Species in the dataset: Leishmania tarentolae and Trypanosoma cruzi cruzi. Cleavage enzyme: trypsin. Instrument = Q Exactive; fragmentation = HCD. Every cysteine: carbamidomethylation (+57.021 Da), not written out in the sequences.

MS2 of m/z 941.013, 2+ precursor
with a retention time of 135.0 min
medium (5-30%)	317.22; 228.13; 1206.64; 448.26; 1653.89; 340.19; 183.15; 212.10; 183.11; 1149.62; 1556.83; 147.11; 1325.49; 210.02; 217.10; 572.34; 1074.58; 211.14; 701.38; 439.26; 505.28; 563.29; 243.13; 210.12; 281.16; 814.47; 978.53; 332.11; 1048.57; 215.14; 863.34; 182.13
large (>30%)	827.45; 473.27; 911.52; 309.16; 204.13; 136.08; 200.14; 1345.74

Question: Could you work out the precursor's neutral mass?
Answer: (m/z − 1.00728) × 2 = 1880.011 Da.

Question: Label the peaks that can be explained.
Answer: y1 147.11, y2 204.13, y3 317.22, y4 448.26, y5 563.29, y10 1048.57, y11 1149.62, y13 1345.74, y15 1556.83, y16 1653.89, y16(2+) 827.45, b2 228.13, b2-H2O 210.12, a2 200.14, int PN 212.10, int PPN 309.16, int PPNPV 505.28

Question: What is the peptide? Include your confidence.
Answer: QVPPNPVTATTVLDMLGK
Estimated confidence: high

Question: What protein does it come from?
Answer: Kinetoplast polyadenylation/uridylation factor 1 (LtaPh_1800100, A0A640KEI5, Leishmania tarentolae), residues 698 to 715; number of other genes with the same peptide: 3.

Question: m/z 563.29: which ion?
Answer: The m/z 563.29 peak is y5, meaning the last 5 residues (DMLGK), charge 1+.